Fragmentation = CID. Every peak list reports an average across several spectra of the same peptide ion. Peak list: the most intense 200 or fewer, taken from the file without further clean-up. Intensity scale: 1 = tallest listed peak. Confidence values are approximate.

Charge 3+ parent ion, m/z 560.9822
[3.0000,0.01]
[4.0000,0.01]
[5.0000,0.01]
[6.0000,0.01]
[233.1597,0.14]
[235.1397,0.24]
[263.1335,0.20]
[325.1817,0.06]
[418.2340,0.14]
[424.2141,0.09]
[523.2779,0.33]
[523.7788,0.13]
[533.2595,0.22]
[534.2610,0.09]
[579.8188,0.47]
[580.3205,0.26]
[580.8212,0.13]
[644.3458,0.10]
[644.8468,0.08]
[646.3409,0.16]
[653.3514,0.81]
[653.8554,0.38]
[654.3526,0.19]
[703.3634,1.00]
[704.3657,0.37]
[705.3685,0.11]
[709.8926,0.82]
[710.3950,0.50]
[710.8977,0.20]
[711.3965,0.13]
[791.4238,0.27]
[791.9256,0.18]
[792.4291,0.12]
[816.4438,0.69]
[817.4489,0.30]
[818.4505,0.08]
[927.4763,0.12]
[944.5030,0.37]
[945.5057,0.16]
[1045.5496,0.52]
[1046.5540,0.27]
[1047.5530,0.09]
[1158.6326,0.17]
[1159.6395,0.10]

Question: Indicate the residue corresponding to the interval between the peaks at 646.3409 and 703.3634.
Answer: The step is 57.0225; glycine (G) has residue mass 57.0215 and matches it.

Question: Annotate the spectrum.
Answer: y3 (418.2340), y4 (533.2595), y5 (646.3409), y6 (703.3634), y7 (816.4438), y8 (944.5030), y9 (1045.5496), y10 (1158.6326), y10 2+ (579.8188), y11 2+ (653.3514), y12 2+ (709.8926), y13 2+ (791.4238), b2 (263.1335), b4 (523.2779), y8-NH3 (927.4763), y11-H2O 2+ (644.3458), a2 (235.1397), int. YLF (424.2141), y4 13C (534.2610), y10 2+ 13C (580.3205), y10 2+ 13C2 (580.8212), y11-H2O 2+ 13C (644.8468), y11 2+ 13C (653.8554), y11 2+ 13C2 (654.3526), y6 13C (704.3657), y6 13C2 (705.3685), y12 2+ 13C (710.3950), y12 2+ 13C2 (710.8977), y12 2+ 13C3 (711.3965), y13 2+ 13C (791.9256), y13 2+ 13C2 (792.4291), y7 13C (817.4489), y7 13C2 (818.4505), y8 13C (945.5057), y9 13C (1046.5540), y9 13C2 (1047.5530), y10 13C (1159.6395)

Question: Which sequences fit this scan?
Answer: VYLFLTQLGIDKDR (prob. 99%)

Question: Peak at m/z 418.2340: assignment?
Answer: Identity of m/z 418.2340: y3 - the last 3 residues (KDR), charge 1+.

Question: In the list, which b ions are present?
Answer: b2 and b4.